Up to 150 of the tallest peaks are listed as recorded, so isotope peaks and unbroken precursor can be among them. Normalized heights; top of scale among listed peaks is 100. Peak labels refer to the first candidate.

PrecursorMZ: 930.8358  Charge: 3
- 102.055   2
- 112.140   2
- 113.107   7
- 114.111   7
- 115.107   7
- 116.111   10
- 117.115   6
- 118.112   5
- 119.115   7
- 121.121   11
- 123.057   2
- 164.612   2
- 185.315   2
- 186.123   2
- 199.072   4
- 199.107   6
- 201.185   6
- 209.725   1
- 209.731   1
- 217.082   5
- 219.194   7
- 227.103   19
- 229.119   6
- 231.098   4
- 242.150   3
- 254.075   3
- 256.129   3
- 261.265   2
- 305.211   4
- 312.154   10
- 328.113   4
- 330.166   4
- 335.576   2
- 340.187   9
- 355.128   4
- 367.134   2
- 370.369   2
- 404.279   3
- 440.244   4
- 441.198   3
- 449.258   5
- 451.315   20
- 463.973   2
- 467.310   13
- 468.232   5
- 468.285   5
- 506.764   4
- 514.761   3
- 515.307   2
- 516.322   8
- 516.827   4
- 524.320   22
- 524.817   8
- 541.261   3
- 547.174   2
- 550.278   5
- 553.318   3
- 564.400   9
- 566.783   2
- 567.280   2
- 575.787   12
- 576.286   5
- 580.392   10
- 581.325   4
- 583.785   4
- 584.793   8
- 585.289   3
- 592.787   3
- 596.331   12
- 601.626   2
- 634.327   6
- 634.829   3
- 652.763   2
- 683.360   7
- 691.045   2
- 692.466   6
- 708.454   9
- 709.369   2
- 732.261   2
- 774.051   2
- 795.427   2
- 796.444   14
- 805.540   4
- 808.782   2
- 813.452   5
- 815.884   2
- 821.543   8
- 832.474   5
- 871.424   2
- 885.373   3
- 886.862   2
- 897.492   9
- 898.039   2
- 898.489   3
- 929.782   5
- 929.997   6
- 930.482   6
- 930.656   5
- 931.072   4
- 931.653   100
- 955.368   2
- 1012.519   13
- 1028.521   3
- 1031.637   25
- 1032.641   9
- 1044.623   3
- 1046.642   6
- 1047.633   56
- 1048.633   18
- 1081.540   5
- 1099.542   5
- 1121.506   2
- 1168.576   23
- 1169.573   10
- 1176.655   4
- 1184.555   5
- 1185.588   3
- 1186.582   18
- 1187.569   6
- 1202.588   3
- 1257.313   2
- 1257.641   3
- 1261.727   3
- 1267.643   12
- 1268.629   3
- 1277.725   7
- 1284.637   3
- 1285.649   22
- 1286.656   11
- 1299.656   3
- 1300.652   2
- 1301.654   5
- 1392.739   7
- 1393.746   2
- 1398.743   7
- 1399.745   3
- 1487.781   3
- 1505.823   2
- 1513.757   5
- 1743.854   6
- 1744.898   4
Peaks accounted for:
- 451.315: y1 +K(itraq8)
- 564.400: y2 +I
- 692.466: y3 +Q
- 805.540: y4 +L
- 1047.633: y6 +P(ox)E
- 524.320: y6++
- 1176.655: y7 +E
- 1277.725: y8 +T
- 1392.739: y9 +D
- 1505.823: y10 +L
- 596.331: b2 +(itraq8)-YQ
- 683.360: b3 +S
- 796.444: b4 +L
- 897.492: b5 +T
- 1012.519: b6 +D
- 1099.542: b7 +S
- 1186.582: b8 +S
- 1285.649: b9 +V
- 1398.743: b10 +L
- 1513.757: b11 +D
- 1743.854: b13 +TE
- 515.307: y6-H2O++
- 1081.540: b7-H2O
- 1168.576: b8-H2O
- 1267.643: b9-H2O
- 1268.629: b9-NH3
- 199.072: internal TD-H2O
- 217.082: internal TD
- 229.119: internal LD
- 231.098: internal TE
- 242.150: internal LQ
- 312.154: internal LTD-H2O
- 330.166: internal LTD
- 102.055: E immonium
- 305.211: intact tag
- 113.107: tag reporter
- 114.111: tag reporter
- 115.107: tag reporter
- 116.111: tag reporter
- 117.115: tag reporter
- 118.112: tag reporter
- 119.115: tag reporter
- 121.121: tag reporter
- 524.817: y6++ iso1
- 898.489: b5 iso1
- 1048.633: y6 iso1
- 1169.573: b8-H2O iso1
- 1286.656: b9 iso1
- 1393.746: y9 iso1
- 1399.745: b10 iso1
Sequence: (itraq8)-YQSLTDSSVLDTEP(ox)ELQIK(itraq8)
ID confidence: possible
Observed mass: 2789.486 Da

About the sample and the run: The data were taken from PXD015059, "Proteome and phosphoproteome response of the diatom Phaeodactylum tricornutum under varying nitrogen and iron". The analysed material came from Phaeodactylum tricornutum. Conditions of this sample: material: cells. enzyme=trypsin. Spectra were acquired on LTQ Orbitrap Velos.